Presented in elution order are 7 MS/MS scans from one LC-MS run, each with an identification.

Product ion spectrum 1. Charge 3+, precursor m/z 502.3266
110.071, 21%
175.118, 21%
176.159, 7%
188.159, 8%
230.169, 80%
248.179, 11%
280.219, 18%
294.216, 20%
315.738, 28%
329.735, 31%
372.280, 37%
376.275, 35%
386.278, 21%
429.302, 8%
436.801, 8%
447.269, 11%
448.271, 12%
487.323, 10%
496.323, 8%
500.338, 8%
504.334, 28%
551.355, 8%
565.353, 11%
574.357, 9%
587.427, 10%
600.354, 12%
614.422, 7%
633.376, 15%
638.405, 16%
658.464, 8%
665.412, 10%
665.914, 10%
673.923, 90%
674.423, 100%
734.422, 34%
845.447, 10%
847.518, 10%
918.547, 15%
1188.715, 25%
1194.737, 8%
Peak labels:
| m/z | ion |
|---|---|
| 376.275 | y1 +K(+229.16) |
| 504.334 | y2 +Q |
| 633.376 | y3 +E |
| 734.422 | y4 +T |
| 918.547 | y6 +AI |
| 587.427 | b1 +(+229.16)-K(+229.16) |
| 294.216 | b1^2 |
| 658.464 | b2 +A |
| 329.735 | b2^2 |
| 386.278 | b3^2 +I |
| 436.801 | b4^2 +T |
| 565.353 | b6^2 +EQ |
| 496.323 | p-H2O^3 |
| 230.169 | whole tag |
Putative peptide: (+229.16)-K(+229.16)AITEQK(+229.16) - almost certain
Molecular formula: C59[13C]12H124N13[15N]3O18; Theoretical neutral mass: 1503.9593 Da; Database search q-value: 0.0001; From protein: Golgin subfamily A member 3 (GOLGA3, Q08378)

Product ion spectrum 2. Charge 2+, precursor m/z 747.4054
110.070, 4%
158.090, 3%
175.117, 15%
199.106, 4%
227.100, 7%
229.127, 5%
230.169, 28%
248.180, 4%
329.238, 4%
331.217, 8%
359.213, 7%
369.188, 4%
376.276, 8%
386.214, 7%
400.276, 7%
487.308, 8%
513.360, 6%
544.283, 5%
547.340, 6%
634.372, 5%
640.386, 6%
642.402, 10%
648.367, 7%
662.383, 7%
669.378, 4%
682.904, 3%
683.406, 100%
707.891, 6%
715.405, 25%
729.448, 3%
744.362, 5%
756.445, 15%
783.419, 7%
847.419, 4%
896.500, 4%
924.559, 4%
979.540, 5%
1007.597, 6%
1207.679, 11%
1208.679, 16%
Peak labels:
| m/z | ion |
|---|---|
| 175.117 | y1 +R |
| 359.213 | b1 +(+229.16)-E |
| 847.419 | b5 |
| 158.090 | y1-NH3 |
| 924.559 | y8-CH4SO |
| 669.378 | b4-CH4SO |
| 783.419 | b5-CH4SO |
| 896.500 | b6-CH4SO |
| 331.217 | a1 |
| 715.405 | p-CH4SO^2 |
| 230.169 | whole tag |
Putative peptide: (+229.16)-EM(+15.99)VQNLM(+15.99)VLR - highly likely
Molecular formula: C60[13C]4H113N16[15N]O19S2; Theoretical neutral mass: 1492.7945 Da; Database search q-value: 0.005; From protein: Glucose-6-phosphate 1-dehydrogenase (G6PD, P11413)

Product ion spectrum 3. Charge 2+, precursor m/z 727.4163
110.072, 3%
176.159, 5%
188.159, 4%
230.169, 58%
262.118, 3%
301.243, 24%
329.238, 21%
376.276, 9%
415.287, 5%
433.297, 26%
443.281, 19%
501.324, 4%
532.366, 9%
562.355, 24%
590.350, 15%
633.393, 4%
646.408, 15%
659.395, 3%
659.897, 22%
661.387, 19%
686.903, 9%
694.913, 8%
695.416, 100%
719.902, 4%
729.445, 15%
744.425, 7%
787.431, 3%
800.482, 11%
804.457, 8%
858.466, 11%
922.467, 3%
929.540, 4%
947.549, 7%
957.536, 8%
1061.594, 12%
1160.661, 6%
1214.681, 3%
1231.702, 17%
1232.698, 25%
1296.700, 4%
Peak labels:
| m/z | ion |
|---|---|
| 376.276 | y1 +K(+229.16) |
| 433.297 | y2 +G |
| 532.366 | y3 +V |
| 646.408 | y4 +N |
| 329.238 | b1 +(+229.16)-V |
| 443.281 | b2 +N |
| 590.350 | b3 +F |
| 661.387 | b4 +A |
| 922.467 | b6 +M(+15.99)N |
| 729.445 | y5-CH4SO |
| 800.482 | y6-CH4SO |
| 947.549 | y7-CH4SO |
| 1061.594 | y8-CH4SO |
| 744.425 | b5-CH4SO |
| 858.466 | b6-CH4SO |
| 957.536 | b7-CH4SO |
| 301.243 | a1 |
| 415.287 | a2 |
| 562.355 | a3 |
| 633.393 | a4 |
| 695.416 | p-CH4SO^2 |
| 230.169 | whole tag |
Putative peptide: (+229.16)-VNFAM(+15.99)NVGK(+229.16) - almost certain
Molecular formula: C59[13C]8H110N14[15N]2O17S; Theoretical neutral mass: 1452.8165 Da; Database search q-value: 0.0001; From protein: Pyruvate kinase PKM (PKM, P14618)

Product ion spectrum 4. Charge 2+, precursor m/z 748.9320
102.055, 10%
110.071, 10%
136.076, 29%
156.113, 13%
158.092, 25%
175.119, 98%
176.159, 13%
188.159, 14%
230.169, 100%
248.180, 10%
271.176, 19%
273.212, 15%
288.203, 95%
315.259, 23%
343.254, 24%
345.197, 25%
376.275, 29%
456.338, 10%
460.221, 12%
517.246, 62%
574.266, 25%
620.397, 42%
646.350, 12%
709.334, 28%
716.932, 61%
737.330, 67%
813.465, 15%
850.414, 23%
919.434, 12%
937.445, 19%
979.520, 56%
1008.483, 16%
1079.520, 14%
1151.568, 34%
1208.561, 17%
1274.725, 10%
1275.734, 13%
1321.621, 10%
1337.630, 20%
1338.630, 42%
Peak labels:
| m/z | ion |
|---|---|
| 376.275 | y1 +K(+229.16) |
| 620.397 | y3 +PF |
| 343.254 | b1 +(+229.16)-L |
| 813.465 | b6-CH4SO |
| 315.259 | a1 |
| 716.932 | p-CH4SO^2 |
| 230.169 | whole tag |
Putative peptide: (+229.16)-LM(+15.99)ASTQPFK(+229.16) - highly likely
Molecular formula: C62[13C]8H115N13[15N]2O18S; Theoretical neutral mass: 1495.8474 Da; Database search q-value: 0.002; From protein: Poly(A)-specific ribonuclease PARN (PARN, O95453)

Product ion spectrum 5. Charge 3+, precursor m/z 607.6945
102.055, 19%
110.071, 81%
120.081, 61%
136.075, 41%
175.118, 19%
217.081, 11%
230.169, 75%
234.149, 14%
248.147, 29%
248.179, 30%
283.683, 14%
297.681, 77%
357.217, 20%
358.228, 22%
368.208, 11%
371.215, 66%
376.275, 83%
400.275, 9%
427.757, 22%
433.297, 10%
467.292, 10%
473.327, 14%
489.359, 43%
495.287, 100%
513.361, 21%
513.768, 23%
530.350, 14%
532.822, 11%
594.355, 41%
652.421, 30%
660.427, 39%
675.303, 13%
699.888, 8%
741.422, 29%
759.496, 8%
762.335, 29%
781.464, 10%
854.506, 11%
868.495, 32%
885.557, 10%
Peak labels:
| m/z | ion |
|---|---|
| 376.275 | y1 +K(+229.16) |
| 489.359 | y2 +L |
| 652.421 | y3 +Y |
| 781.464 | y4 +E |
| 868.495 | y5 +S |
| 358.228 | b1 +(+229.16)-Q |
| 495.287 | b2 +H |
| 248.147 | b2^2 |
| 594.355 | b3 +V |
| 297.681 | b3^2 |
| 741.422 | b4 +F |
| 371.215 | b4^2 |
| 854.506 | b5 +L |
| 427.757 | b5^2 |
| 467.292 | a2 |
| 217.081 | internal SE |
| 102.055 | E immonium |
| 110.071 | H immonium |
| 120.081 | F immonium |
| 136.075 | Y immonium |
| 230.169 | whole tag |
Putative peptide: (+229.16)-QHVFLVSEYLK(+229.16) - almost certain
Molecular formula: C81[13C]8H139N17[15N]2O21; Theoretical neutral mass: 1820.0602 Da; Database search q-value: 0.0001; From protein: Ribonuclease H2 subunit B (RNASEH2B, Q5TBB1)

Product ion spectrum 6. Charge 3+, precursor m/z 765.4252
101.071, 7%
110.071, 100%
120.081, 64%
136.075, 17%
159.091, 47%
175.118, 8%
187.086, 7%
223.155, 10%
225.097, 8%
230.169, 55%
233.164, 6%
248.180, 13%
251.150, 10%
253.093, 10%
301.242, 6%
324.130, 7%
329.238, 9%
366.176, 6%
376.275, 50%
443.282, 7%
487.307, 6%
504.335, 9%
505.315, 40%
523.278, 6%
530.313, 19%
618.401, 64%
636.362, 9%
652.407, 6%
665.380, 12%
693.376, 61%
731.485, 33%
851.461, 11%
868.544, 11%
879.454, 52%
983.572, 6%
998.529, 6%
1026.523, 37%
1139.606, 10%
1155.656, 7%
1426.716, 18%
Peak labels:
| m/z | ion |
|---|---|
| 376.275 | y1 +K(+229.16) |
| 505.315 | y2 +E |
| 618.401 | y3 +I |
| 731.485 | y4 +L |
| 868.544 | y5 +H |
| 983.572 | y6 +D |
| 1155.656 | y8 +TA |
| 329.238 | b1 +(+229.16)-V |
| 443.282 | b2 +N |
| 530.313 | b3 +S |
| 693.376 | b4 +Y |
| 879.454 | b5 +W |
| 1026.523 | b6 +F |
| 1139.606 | b7 +I |
| 1426.716 | b10 +TAD |
| 487.307 | y2-H2O |
| 301.242 | a1 |
| 665.380 | a4 |
| 851.461 | a5 |
| 998.529 | a6 |
| 223.155 | internal HL-CO |
| 225.097 | internal DH-CO |
| 251.150 | internal HL |
| 253.093 | internal DH |
| 324.130 | internal ADH |
| 366.176 | internal DHL |
| 110.071 | H immonium |
| 120.081 | F immonium |
| 136.075 | Y immonium |
| 159.091 | W immonium |
| 230.169 | whole tag |
Putative peptide: (+229.16)-VNSYWFITADHLIEK(+229.16) - almost certain
Molecular formula: C103[13C]8H166N22[15N]2O28; Theoretical neutral mass: 2293.2512 Da; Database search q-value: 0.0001; From protein: Adenosine 5'-monophosphoramidase HINT3 (HINT3, Q9NQE9)

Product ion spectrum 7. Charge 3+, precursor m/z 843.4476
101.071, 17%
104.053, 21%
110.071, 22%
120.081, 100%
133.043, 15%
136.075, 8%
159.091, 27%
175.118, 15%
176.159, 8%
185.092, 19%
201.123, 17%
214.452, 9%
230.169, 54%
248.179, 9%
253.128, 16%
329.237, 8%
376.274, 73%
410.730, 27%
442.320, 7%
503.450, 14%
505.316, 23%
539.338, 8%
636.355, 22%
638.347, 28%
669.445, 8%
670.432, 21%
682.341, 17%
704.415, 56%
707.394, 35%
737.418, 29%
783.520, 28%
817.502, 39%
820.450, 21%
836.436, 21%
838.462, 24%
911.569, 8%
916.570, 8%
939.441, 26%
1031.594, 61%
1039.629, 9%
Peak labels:
| m/z | ion |
|---|---|
| 376.274 | y1 +K(+229.16) |
| 505.316 | y2 +E |
| 636.355 | y3 +M |
| 707.394 | y4 +A |
| 836.436 | y5 +E |
| 329.237 | b1 +(+229.16)-V |
| 442.320 | b2 +I |
| 704.415 | b4 +FD |
| 817.502 | b5 +I |
| 916.570 | b6 +V |
| 1031.594 | b7 +D |
| 104.053 | M immonium |
| 120.081 | F immonium |
| 133.043 | C(cam) immonium |
| 159.091 | W immonium |
| 230.169 | whole tag |
Putative peptide: (+229.16)-VIFDIVDLC(+57.02)TTWEAMEK(+229.16) - almost certain
Molecular formula: C109[13C]8H184N22[15N]2O33S2; Theoretical neutral mass: 2527.3108 Da; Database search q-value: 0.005; From protein: Aldo-keto reductase family 1 member C3 (AKR1C3, P42330)

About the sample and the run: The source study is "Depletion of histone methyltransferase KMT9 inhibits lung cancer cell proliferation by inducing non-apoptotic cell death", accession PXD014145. Organism(s): Homo sapiens. Recorded for this sample: strain: A549; material: cells; time: 3 days after transfection; medium: DMEM with 10% fetal calf serum; mixed conditions: siControl and siKMT9alpha knock-down, 4 replicates each. Proteins were subjected to digestion with trypsin. Instrument = Q Exactive; fragmentation = HCD.